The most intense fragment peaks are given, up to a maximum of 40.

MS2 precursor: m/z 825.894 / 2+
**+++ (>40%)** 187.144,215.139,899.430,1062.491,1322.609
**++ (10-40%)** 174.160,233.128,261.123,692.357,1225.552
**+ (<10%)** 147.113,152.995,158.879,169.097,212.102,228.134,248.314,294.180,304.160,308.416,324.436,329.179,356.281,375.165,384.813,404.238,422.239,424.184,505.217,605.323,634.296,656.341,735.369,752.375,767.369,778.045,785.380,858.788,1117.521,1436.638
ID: TLNPYYNESFQFK
Conf.: 99%
Modifications: none | Elemental formula: C78H107N17O23 | Explained intensity: 83% | Source protein: Synaptotagmin 2 (snt-2, K8FE10) | Residues: 278-290 | Organism: Caenorhabditis elegans | Residues the ladder does not order: T1-L2, S9-F10
Assignments: y1+ = 147.113, y2+ = 294.180, y3+ = 422.239, y5+ = 656.341, y6+ = 785.380, y7+ = 899.430, y8+ = 1062.491, y9+ = 1225.552, y10+ = 1322.609, y11+ = 1436.638, b2+ = 215.139, b3+ = 329.179, b6+ = 752.375, y6-H2O+ = 767.369, a2+ = 187.144, int. NP = 212.102, int. LN = 228.134, int. PY-CO = 233.128, int. PY = 261.123, int. NPY = 375.165, int. PYY = 424.184

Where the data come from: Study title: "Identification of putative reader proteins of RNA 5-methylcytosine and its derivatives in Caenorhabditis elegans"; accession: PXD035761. The sample material stems from Caenorhabditis elegans. Sample conditions: material: whole worm lysate, RNA bait pulldown; time: gravid adult; medium: NGM plates with E. coli HB101. The digest was prepared with trypsin. Tandem mass spectra were obtained on Q Exactive. Fragments with a clear isotope pattern were recalculated as singly charged ions.